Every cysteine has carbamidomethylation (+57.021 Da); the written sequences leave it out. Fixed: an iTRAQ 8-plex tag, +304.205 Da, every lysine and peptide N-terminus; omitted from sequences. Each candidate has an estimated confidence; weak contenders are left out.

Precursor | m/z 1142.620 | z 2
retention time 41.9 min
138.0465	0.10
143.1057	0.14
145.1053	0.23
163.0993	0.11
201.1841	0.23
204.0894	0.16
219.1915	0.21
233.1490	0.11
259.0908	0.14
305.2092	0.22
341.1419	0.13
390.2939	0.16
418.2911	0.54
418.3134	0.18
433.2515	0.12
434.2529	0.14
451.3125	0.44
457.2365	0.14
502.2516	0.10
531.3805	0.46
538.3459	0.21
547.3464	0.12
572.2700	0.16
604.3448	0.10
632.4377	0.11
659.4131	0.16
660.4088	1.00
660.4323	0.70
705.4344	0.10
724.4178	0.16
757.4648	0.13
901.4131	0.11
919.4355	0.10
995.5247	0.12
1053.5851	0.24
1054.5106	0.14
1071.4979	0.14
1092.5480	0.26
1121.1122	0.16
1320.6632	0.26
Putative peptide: LLEPPYVDSLEWSK (50%) / LLEPPYVDSIEWSK (50%)
Observed mass: 2283.225 Da
Matched peaks for the first candidate: 305.2092 [whole tag]; 390.2939 [a1]; 418.2911 [b1]; 451.3125 [y1]; 457.2365 [internal-PPYV]; 531.3805 [b2]; 538.3459 [y2]; 572.2700 [internal-PPYVD]; 632.4377 [a3]; 660.4323 [b3]; 724.4178 [y3]; 757.4648 [b4]; 1053.5851 [y6]

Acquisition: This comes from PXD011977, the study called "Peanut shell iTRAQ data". The sample was taken from Arachis hypogaea. Conditions of this sample: run type: fraction series; material: shell; extract: high-pH reversed-phase peptide fraction; itraq channels: mixed treatment conditions. Protein digestion was performed with trypsin. Run on TripleTOF 5600.